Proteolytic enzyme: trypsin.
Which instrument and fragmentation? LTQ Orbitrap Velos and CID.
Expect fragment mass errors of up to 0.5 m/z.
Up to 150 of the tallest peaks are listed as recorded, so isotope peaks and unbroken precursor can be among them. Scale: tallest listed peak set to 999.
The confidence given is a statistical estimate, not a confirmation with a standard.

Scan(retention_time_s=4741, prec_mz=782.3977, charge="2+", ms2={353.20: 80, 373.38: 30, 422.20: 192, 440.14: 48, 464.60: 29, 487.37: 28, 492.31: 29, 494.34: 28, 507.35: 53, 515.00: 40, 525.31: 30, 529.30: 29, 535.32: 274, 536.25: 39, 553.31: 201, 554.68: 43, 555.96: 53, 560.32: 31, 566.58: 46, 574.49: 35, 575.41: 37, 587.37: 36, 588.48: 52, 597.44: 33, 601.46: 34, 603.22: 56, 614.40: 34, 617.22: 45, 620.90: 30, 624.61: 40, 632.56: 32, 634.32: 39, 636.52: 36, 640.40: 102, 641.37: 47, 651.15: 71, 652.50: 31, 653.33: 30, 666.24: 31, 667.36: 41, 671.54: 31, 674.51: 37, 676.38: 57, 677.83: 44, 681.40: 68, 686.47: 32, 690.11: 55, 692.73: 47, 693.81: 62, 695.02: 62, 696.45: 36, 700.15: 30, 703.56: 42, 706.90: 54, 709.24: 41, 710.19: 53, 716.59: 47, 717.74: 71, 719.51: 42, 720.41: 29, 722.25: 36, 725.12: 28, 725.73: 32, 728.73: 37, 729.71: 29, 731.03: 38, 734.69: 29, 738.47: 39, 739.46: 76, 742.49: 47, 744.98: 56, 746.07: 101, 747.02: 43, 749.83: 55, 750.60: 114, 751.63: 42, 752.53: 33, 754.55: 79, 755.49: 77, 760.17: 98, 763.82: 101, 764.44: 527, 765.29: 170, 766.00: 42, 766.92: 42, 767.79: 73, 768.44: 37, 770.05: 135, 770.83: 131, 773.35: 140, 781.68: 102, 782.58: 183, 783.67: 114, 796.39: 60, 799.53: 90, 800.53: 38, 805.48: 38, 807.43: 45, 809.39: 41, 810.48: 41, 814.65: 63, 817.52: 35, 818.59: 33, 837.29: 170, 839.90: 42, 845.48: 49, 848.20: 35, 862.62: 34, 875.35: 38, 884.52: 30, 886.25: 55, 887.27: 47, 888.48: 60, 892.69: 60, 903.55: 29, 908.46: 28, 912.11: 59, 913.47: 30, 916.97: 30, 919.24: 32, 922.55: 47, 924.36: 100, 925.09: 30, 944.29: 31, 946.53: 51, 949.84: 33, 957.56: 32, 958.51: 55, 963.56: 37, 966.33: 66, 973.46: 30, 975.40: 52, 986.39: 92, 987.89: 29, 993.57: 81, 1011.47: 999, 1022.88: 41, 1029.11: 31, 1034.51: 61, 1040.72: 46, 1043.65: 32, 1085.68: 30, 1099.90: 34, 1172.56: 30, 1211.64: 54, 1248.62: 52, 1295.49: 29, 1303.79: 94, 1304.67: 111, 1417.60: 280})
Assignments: y3 373.38, y6 750.60, y7 837.29, y8 924.36, y9 1011.47, y11 1211.64, b3 353.20, b4 440.14, b5 553.31, b6 640.40, b12 1304.67, b13 1417.60, y9-H2O 993.57, b4-H2O 422.20, b5-H2O 535.32, b8-H2O 796.39, a5 525.31, precursor-H2O++ 773.35, b6 13C 641.37, y6 13C 751.63
Likeliest peptide: (-17.03)-QLQSISSSFDDLIK
Probability correct: 0.50
Close rivals: (-17.03)-QLQSLSSSFDDLIK [0.50]